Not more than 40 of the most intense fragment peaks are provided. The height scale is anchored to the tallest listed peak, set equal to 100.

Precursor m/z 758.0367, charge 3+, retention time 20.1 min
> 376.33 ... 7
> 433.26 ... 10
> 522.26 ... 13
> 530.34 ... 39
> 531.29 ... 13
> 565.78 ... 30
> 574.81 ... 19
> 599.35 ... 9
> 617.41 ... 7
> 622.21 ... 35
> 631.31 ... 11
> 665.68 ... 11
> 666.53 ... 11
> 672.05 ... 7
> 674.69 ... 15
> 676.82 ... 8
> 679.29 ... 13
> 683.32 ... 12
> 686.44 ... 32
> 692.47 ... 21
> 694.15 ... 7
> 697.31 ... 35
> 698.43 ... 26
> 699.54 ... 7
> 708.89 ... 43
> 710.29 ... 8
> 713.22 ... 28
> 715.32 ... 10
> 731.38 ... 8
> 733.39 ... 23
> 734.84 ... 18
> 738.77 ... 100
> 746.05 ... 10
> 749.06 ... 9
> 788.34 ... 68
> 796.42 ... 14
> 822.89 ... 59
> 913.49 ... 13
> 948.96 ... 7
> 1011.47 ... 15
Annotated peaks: y1 +K[TMT6plex] (376.33), y2 +G (433.26), y3 +P (530.34), y4 +S[Phospho] (697.31), y5 +V (796.42), y7 +SQ (1011.47), b10^2 (574.81), b11^2 +L (631.31), b12^2 +S (674.69), b13^2 +Q (738.77), b14^2 +V (788.34), b17^2 +S[Phospho]PG (948.96), y4-98 (599.35), y4-18 (679.29), b9-18^2 (522.26), b10-18^2 (565.78), b11-18^2 (622.21), b15-98^2 (822.89), a5 (731.38)
Peptide call: [TMT6plex]-MSHSSSGSASLSQVS[Phospho]PGK[TMT6plex]
How sure: firm
Modified residues: a TMT 6/10/11-plex tag on the N-terminus, phosphorylation on S15 and a TMT 6/10/11-plex tag on K18
Elemental formula: C85[13C]8H157N24[15N]2O35PS
Calculated monoisotopic mass: 2271.0972 Da
Precursor error: -3.9 ppm
Explained intensity: 61%
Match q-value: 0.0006
Order taken from the database: M1-S10

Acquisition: Taxon: Homo sapiens. Sample details: strain: HEK293T; material: cells; extract: phosphopeptide enrichment (Fe-NTA); fraction: 6. Enzyme: trypsin. Spectra were recorded on Orbitrap Fusion Lumos using CID fragmentation. MS2 resolution: low (0.5 m/z tolerance).